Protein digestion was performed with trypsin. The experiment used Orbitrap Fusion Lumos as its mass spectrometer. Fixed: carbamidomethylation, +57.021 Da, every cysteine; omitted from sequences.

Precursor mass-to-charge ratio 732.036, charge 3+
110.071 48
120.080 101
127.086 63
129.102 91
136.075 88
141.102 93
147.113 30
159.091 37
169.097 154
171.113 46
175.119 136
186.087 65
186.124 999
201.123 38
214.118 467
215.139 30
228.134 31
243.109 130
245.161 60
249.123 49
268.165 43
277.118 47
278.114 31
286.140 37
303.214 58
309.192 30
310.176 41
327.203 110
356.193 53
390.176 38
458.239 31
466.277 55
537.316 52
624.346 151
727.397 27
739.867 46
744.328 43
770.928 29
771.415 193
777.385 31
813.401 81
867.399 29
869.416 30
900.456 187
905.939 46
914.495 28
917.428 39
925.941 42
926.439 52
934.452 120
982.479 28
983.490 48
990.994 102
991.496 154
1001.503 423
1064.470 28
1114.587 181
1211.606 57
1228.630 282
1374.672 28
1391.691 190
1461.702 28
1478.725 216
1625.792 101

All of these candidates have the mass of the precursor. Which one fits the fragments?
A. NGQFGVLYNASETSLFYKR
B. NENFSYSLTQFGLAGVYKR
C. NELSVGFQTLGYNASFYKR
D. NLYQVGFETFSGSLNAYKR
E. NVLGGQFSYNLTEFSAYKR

Candidate E.

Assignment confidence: 99%
Ion assignments: 120.080 = immonium F | 136.075 = immonium Y | 171.113 = int LG | 175.119 = y1 | 186.087 = int GQ | 186.124 = a2 | 214.118 = b2 | 215.139 = int LT | 228.134 = int NL | 243.109 = int GGQ | 249.123 = int EF-CO | 277.118 = int EF | 278.114 = int YN | 303.214 = y2 | 309.192 = b3-H2O | 310.176 = b3-NH3 | 327.203 = b3 | 356.193 = int LGGQ | 390.176 = int GGQF | 466.277 = y3 | 537.316 = y4 | 624.346 = y5 | 739.867 = y12^2+ | 771.415 = y6 | 813.401 = y13^2+ | 900.456 = y7 | 905.939 = y15^2+ | 925.941 = y16-NH3^2+ | 926.439 = y16-NH3^2+ 13C | 934.452 = y16^2+ | 982.479 = y17-NH3^2+ | 983.490 = y8-H2O | 990.994 = y17^2+ | 991.496 = y17^2+ 13C | 1001.503 = y8 | 1114.587 = y9 | 1211.606 = y10-NH3 | 1228.630 = y10 | 1374.672 = y11-NH3 | 1391.691 = y11 | 1461.702 = y12-NH3 | 1478.725 = y12 | 1625.792 = y13